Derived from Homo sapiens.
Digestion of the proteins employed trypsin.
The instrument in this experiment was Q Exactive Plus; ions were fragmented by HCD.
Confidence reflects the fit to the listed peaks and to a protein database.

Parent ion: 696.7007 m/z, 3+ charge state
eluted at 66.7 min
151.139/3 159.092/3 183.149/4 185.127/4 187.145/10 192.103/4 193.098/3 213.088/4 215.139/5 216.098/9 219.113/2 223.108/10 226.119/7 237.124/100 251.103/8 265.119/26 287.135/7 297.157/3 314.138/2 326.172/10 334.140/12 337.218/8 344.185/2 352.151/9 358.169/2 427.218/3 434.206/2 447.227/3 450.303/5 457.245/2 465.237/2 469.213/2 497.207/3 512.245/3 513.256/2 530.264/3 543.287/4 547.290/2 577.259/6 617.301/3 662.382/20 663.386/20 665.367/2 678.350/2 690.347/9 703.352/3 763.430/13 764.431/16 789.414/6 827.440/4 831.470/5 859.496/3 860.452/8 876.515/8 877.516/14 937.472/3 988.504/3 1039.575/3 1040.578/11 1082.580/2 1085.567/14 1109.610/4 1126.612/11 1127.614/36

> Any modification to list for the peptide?
Yes. To report: a heavy SILAC label on R19.

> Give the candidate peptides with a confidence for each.
TNAFLVATNAPQAVLYNDR(+10)
Posterior probability: 0.99

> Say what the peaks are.
y9 1085.57, y5 690.35, b2 216.10, y7 860.45, b3 287.14, y4 577.26, y6 789.41, y9²⁺ 543.29, y1 185.13, y8 988.50, b5-NH3 530.26, b5 547.29, b11-H2O 1082.58, b4 434.21

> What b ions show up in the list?
b2, b3, b4 and b5.

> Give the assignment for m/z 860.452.
At m/z 860.452 the ion is y7, which denotes the last 7 residues (AVLYNDR), charge 1+.

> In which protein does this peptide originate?
cGMP-inhibited 3',5'-cyclic phosphodiesterase 3B (PDE3B, Q13370), residues 829 to 847.